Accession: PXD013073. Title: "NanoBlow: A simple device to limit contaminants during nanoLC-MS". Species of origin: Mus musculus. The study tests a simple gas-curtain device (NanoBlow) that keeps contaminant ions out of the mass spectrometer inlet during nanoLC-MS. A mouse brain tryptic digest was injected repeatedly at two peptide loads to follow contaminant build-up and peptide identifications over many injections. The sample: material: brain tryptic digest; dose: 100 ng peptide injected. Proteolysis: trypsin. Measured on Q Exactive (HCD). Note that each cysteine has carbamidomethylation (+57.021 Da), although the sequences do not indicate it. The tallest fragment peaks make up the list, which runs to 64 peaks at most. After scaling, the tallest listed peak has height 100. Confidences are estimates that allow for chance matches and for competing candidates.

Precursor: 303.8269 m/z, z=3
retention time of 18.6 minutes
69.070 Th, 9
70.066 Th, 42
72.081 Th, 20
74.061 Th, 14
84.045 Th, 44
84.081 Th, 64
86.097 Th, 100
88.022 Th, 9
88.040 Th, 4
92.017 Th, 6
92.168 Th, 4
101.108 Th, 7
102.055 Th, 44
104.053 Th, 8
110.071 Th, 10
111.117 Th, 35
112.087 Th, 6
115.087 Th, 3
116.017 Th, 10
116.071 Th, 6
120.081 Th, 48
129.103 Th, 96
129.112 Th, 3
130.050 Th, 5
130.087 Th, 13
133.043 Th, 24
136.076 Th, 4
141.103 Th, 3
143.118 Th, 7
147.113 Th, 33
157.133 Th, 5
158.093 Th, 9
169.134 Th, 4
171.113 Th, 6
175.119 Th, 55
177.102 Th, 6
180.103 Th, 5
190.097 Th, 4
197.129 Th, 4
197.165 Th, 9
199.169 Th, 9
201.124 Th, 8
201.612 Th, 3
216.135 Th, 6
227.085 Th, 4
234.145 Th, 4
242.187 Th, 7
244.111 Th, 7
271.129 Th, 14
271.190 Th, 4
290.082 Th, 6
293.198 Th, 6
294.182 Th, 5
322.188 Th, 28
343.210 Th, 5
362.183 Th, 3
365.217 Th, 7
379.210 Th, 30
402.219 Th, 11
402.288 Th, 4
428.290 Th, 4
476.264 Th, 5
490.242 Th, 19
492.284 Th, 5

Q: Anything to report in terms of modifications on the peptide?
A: Nope.

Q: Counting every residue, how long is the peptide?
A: Its length is 7 residues.

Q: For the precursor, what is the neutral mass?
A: 908.459 Da, which is the difference m/z − 1.00728 multiplied by 3.

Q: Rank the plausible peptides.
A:
  KICEGFR	0.99

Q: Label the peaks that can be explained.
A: 86.097 [immonium L/I] | 84.081 [immonium K-NH3] | 175.119 [y1] | 120.081 [immonium F] | 84.045 [immonium E-H2O] | 102.055 [immonium E] | 379.210 [y3] | 322.188 [y2] | 133.043 [immonium C(cam)] | 490.242 [y4-H2O] | 402.219 [b3] | 158.093 [y1-NH3] | 242.187 [b2] | 101.108 [a1] | 112.087 [immonium R-NH3] | 129.112 [immonium R] | 362.183 [y3-NH3] | 201.612 [b3++]

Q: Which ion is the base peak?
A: m/z 86.097: immonium L/I, the immonium ion of leucine or isoleucine.